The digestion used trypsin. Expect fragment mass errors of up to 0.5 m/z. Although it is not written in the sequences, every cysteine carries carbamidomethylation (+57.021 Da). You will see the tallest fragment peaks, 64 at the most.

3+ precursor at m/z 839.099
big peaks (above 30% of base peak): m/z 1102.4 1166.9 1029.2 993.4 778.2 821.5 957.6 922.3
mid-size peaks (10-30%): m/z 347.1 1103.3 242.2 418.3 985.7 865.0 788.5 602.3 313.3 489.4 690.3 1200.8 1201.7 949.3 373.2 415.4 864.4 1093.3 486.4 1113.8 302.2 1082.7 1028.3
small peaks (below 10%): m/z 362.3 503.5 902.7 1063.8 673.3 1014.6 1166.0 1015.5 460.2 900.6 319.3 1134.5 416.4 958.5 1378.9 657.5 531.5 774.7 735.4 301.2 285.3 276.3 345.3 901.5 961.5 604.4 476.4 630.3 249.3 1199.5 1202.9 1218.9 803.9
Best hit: AIGAFAAADSFDHKKFFQM[Oxidation]VGLK (prob. 99%)
Chemical formula: C117H175N29O31S
Monoisotopic mass: 2514.2730 Da
Cleavages seen: 11 of 22
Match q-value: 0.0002
Stretches of unproven order: A1-I2, S10-D12, H13-K14, F16-K23
Fragment ions: 1102.4 y_19²⁺, 993.4 y_17²⁺, 957.6 y_16²⁺, 922.3 y_15²⁺, 242.2 b_3, 985.7 y_8, 788.5 b_9, 602.3 b_7, 313.3 b_4, 690.3 y_11²⁺, 864.4 y_14²⁺, 1093.3 y_19-H2O²⁺, 1113.8 y_9, 673.3 b_8 or y_6-H2O, 1166.0 y_21²⁺, 460.2 b_5, 1378.9 y_11, 531.5 b_6, 735.4 y_19³⁺, 285.3 a_4